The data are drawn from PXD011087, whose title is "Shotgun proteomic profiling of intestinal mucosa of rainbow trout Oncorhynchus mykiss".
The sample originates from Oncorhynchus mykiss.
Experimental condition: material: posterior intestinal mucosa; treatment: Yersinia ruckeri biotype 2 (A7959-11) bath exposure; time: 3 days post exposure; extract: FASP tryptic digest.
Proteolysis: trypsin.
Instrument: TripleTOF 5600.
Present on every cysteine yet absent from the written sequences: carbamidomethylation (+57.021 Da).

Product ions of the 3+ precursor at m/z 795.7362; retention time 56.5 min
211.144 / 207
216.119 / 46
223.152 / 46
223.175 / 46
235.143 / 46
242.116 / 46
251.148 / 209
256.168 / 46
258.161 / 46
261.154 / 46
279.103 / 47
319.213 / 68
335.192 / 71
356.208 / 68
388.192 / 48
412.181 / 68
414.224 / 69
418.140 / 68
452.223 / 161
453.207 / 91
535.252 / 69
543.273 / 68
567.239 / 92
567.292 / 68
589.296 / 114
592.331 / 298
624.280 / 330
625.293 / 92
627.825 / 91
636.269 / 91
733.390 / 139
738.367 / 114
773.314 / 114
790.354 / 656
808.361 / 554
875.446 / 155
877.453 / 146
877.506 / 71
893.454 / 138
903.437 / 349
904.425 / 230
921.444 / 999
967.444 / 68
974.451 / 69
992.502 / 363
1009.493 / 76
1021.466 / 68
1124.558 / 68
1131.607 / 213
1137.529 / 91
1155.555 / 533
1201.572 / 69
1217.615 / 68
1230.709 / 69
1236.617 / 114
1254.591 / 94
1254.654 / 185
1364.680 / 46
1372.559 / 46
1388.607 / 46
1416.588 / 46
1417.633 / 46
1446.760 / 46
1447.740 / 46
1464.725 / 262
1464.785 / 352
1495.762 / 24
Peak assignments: b9+ 921.444, b8-H2O+ 790.354, b8+ 808.361, y10+ 1155.555, y9+ 992.502, y13+ 1464.785, b9-H2O+ 903.437, b6+ 624.280, y5+ 592.331, b9-NH3+ 904.425, b2+ 251.148, int(IP) 211.144, b9-H2O++ 452.223, y8+ 877.453, a9+ 893.454, y11-H2O+ 1236.617, b4+ 453.207, y11++ 627.825, y10-H2O+ 1137.529, y3+ 335.192, y21++ 1124.558, a2+ 223.152, int(GPS) 242.116, y13-H2O+ 1446.760, y13-NH3+ 1447.740
Best candidate: HLSDNGPSIPIVYDLGDKESTK [99%]
Molecular formula: C104H165N27O37; Theoretical neutral mass: 2384.1860 Da; Bond coverage: 12 of 21; Stretches of unproven order: S3-D4, N5-G6, P7-S8, P10-I11, L15-D17, K18-E19, S20-K22